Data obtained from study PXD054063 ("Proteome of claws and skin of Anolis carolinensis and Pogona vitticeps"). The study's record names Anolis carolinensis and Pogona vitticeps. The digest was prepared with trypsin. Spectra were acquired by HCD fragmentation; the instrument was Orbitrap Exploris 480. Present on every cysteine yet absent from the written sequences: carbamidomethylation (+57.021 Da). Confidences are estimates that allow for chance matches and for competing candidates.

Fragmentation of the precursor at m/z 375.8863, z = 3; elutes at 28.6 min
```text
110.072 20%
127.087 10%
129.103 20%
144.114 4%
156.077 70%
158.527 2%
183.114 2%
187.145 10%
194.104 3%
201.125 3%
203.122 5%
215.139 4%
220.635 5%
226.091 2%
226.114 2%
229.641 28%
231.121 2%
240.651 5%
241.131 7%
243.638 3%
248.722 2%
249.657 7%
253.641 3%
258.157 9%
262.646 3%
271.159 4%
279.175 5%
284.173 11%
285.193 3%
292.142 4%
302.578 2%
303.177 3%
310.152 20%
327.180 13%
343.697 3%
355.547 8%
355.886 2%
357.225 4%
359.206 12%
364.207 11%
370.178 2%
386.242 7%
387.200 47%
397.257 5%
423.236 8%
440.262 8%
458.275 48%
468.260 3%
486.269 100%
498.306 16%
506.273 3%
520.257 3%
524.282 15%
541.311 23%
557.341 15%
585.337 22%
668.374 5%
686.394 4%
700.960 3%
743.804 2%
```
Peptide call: TREAVATLHK
How sure: 0.60
Could also be: TREVAATLHK [0.35]
The peaks leave doubt about the order of one residue pair.
Peaks accounted for (first sequence):
```text
110.072 20% "imm(H)"
127.087 10% "none"
129.103 20% "y1-H2O"
144.114 4% "none"
156.077 70% "none"
158.527 2% "none"
183.114 2% "none"
187.145 10% "none"
194.104 3% "b3²⁺"
201.125 3% "none"
203.122 5% "none"
215.139 4% "none"
220.635 5% "none"
226.091 2% "none"
226.114 2% "none"
229.641 28% "none"
231.121 2% "none"
240.651 5% "y4-H2O²⁺"
241.131 7% "b2-NH3"
243.638 3% "none"
248.722 2% "none"
249.657 7% "y4²⁺"
253.641 3% "none"
258.157 9% "b2"
262.646 3% "none"
271.159 4% "none"
279.175 5% "none"
284.173 11% "y2"
285.193 3% "none"
292.142 4% "none"
302.578 2% "none"
303.177 3% "none"
310.152 20% "none"
327.180 13% "none"
343.697 3% "none"
355.547 8% "none"
355.886 2% "none"
357.225 4% "none"
359.206 12% "a3"
364.207 11% "none"
370.178 2% "none"
386.242 7% "none"
387.200 47% "b3"
397.257 5% "y3"
423.236 8% "internal-ATLH"
440.262 8% "none"
458.275 48% "none"
468.260 3% "none"
486.269 100% "none"
498.306 16% "y4"
506.273 3% "none"
520.257 3% "none"
524.282 15% "none"
541.311 23% "none"
557.341 15% "none"
585.337 22% "none"
668.374 5% "none"
686.394 4% "none"
700.960 3% "none"
743.804 2% "none"
```